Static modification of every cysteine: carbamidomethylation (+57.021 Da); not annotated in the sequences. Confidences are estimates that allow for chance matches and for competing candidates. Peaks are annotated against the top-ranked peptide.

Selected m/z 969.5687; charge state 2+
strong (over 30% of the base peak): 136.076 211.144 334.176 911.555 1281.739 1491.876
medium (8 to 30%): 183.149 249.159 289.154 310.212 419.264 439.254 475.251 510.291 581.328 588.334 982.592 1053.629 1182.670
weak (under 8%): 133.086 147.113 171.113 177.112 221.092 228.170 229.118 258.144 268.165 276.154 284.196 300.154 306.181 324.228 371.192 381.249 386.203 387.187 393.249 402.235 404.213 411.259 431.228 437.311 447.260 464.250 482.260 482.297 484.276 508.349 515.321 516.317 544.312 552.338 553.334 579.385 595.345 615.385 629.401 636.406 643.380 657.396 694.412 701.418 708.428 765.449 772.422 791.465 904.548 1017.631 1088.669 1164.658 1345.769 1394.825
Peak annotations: 147.113 (y1), 276.154 (y2), 404.213 (y3), 475.251 (y4), 588.334 (y5), 701.418 (y6), 911.555 (y8), 982.592 (y9), 1053.629 (y10), 1182.670 (y11), 1281.739 (y12), 1394.825 (y13), 1491.876 (y14), 171.113 (b2), 334.176 (b3), 447.260 (b4), 544.312 (b5), 657.396 (b6), 258.144 (y2-H2O), 386.203 (y3-H2O), 387.187 (y3-NH3), 1164.658 (y11-H2O), 306.181 (a3), 419.264 (a4), 516.317 (a5), 629.401 (a6), 183.149 (int IP-CO), 211.144 (int IP), 221.092 (int GY), 229.118 (int VE), 300.154 (int VEA), 310.212 (int PIV), 324.228 (int IPI), 371.192 (int VEAA), 431.228 (int GYIP), 437.311 (int PLII), 439.254 (int PIVE), 508.349 (int PLIIA), 510.291 (int PIVEA), 581.328 (int PIVEAA), 636.406 (int PLIIAQ), 136.076 (imm. Y)
Peptide matches:
1. LGYIPIVEAAPLIIAQEK | 0.99
PTMs: none
Formula: C92H152N20O25
Calculated mass: 1937.1238 Da
Backbone bonds with an ion: 15 of 17
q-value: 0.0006
Source protein: Bicarbonate-binding protein CmpA (cmpA, Q55460)
Position in protein: 63-80
Observed mass: 1937.123 Da
Stretches of unproven order: L1-G2, P11-L12

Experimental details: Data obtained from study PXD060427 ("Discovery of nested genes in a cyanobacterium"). Taxon: Synechocystis sp. PCC 6803. Conditions of this sample: strain: PCC 6803; material: cells; genotype: wild type with plasmid pVZ322S expressing Slr1079-3xFLAG; treatment: bait: Slr1079-3xFLAG; time: 24 h after rhamnose induction; medium: CD medium (high-density cultivation); extract: anti-FLAG co-immunoprecipitation eluate. Proteolytic enzyme: trypsin. The instrument used was Q Exactive HF. The peak lists were processed by MaxQuant, which moves fragments of known charge to their 1+ m/z.